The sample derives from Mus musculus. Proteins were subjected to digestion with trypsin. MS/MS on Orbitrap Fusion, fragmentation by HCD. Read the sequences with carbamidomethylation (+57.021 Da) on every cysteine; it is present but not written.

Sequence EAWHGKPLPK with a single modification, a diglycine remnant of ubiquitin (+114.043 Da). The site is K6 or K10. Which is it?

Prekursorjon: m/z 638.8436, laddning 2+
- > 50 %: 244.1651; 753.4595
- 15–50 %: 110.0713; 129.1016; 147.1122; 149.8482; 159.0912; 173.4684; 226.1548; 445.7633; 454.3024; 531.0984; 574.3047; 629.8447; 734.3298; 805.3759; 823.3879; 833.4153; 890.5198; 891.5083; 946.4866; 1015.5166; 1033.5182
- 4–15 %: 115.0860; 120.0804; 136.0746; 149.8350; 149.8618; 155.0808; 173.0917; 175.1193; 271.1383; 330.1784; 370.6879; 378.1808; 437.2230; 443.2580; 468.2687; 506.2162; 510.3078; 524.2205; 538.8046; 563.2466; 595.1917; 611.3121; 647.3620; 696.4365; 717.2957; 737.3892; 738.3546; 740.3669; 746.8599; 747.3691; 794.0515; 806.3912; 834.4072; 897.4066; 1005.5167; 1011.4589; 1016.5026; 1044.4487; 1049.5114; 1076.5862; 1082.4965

y(2) at 244.1651, b(6) at 823.3879 and b(8) at 1033.5182 can be matched with the modification on K6, but not with it on K10. EAWHGK[GG]PLPK, modified at K6.

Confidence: high, 99%
Annotated peaks:
y(1)	147.1122
y(2)	244.1651
y(4)	454.3024
y(5)	696.4365
y(6)	753.4595
y(7)	890.5198
y(7)^2	445.7633
y(8)	1076.5862
y(8)^2	538.8046
b(4)	524.2205
b(6)	823.3879
b(8)	1033.5182
y(1)-H2O	129.1016
y(2)-H2O	226.1548
b(4)-H2O	506.2162
b(6)-H2O	805.3759
b(8)-H2O	1015.5166
b(8)-NH3	1016.5026
a(2)	173.0917
p-H2O^2	629.8447
int HGK[GG]	437.2230
immonium H	110.0713
immonium W	159.0912